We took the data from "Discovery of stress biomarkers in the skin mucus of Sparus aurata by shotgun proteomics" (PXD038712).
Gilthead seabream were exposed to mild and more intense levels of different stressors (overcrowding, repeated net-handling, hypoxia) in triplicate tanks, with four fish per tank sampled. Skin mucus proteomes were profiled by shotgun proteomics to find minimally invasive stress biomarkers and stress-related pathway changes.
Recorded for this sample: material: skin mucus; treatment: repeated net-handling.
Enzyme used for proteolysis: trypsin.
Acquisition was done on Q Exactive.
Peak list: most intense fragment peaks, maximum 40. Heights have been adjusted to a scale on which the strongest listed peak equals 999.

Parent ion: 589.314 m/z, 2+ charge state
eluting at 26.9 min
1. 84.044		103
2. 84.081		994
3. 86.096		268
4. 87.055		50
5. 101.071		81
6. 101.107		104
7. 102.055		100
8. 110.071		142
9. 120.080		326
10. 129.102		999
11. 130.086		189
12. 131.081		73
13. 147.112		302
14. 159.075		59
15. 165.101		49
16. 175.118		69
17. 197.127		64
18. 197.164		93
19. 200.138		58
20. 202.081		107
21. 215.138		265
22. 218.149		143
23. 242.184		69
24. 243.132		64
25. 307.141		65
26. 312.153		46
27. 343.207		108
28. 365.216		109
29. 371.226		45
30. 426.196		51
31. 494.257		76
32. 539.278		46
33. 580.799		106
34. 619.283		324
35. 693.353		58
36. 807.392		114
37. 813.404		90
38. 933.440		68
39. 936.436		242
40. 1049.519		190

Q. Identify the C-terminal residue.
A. Lysine, K.

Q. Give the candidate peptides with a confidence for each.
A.
- KLENAQEFAK (firm, 99%)

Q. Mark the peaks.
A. 129.102 is y1-H2O | 84.081 is K-NH3 immonium | 120.080 is F immonium | 147.112 is y1 | 86.096 is L/I immonium | 936.436 is y8 | 1049.519 is y9 | 130.086 is y1-NH3 | 218.149 is y2 | 807.392 is y7 | 365.216 is y3 | 580.799 is parent-NH3 2+ | 101.107 is a1 | 84.044 is E-H2O immonium | 102.055 is E immonium | 813.404 is b7 | 101.071 is Q immonium | 494.257 is y4 | 242.184 is b2 | 693.353 is y6 | 200.138 is y2-H2O | 87.055 is N immonium | 539.278 is b5-NH3 | 371.226 is b3

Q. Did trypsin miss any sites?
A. The number of missed sites is 1: after K1.

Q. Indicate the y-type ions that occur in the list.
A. y1, y2, y3, y4, y6, y7, y8 and y9.

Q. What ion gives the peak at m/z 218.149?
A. m/z 218.149 is identified as y2, representing the last 2 residues (AK), charge 1+.